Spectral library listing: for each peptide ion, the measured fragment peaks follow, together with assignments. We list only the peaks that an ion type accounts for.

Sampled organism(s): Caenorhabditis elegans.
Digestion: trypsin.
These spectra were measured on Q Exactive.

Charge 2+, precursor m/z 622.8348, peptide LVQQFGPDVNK
86.097	999	immonium L/I
101.071	260	immonium Q
129.103	352	y1-H2O
185.165	241	a2
213.160	100	b2
261.155	95	y2
507.755	250	y9-H2O 2+
572.297	60	y5
629.325	197	y6
776.385	161	y7
Estimated confidence: 99%

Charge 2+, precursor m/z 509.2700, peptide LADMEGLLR
86.097	999	immonium L/I
104.053	134	immonium M
157.133	252	a2
185.128	127	b2
288.203	13	y2
300.156	109	b3
458.307	102	y4
587.350	107	y5
718.397	93	y6
833.414	161	y7
904.457	68	y8
Estimated confidence: 90%

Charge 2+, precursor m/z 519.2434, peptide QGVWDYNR
72.082	999	immonium V
159.091	672	immonium W
175.119	302	y1
285.155	239	b3
368.657	245	y5-NH3 2+
452.224	600	y3
510.238	852	prec-H2O 2+
567.250	640	y4
753.336	430	y5
852.395	57	y6
Estimated confidence: 99%

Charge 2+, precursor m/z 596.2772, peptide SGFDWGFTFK
120.081	999	immonium F
129.102	164	y1-H2O
145.061	131	b2
294.182	110	y2
389.142	22	b4-H2O
395.226	79	y3
407.155	19	b4
542.292	23	y4
599.316	181	y5
785.392	154	y6
900.426	147	y7
Estimated confidence: 99%

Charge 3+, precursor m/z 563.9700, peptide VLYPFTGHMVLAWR
120.081	311	immonium F
136.076	674	immonium Y
175.119	193	y1
185.165	941	a2
213.160	676	b2
217.135	296	internal PF-CO
245.128	184	internal PF
261.124	52	internal YP
284.196	182	internal VLA
346.177	60	internal PFT
361.195	49	y2
432.235	239	y3
456.747	206	y7 2+
485.256	46	y8 2+
535.785	294	y9 2+
545.319	353	y4
609.318	359	y10 2+
644.387	279	y5
648.837	210	y11-H2O 2+
657.841	999	y11 2+
730.365	71	y12-H2O 2+
739.374	270	y12 2+
775.423	291	y6
969.510	251	y8
1070.553	359	y9
1217.624	182	y10
Estimated confidence: 99%

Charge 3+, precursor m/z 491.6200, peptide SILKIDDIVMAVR
104.053	71	immonium M
173.129	999	a2
185.166	128	internal IV-CO
201.123	298	b2
213.161	129	internal IV
274.188	42	y2
328.196	26	y3-NH3
344.145	26	internal IDD
345.224	236	y3
472.240	36	internal KIDD
476.265	700	y4
575.333	299	y5
785.438	216	b7
898.528	124	b8
Estimated confidence: 99%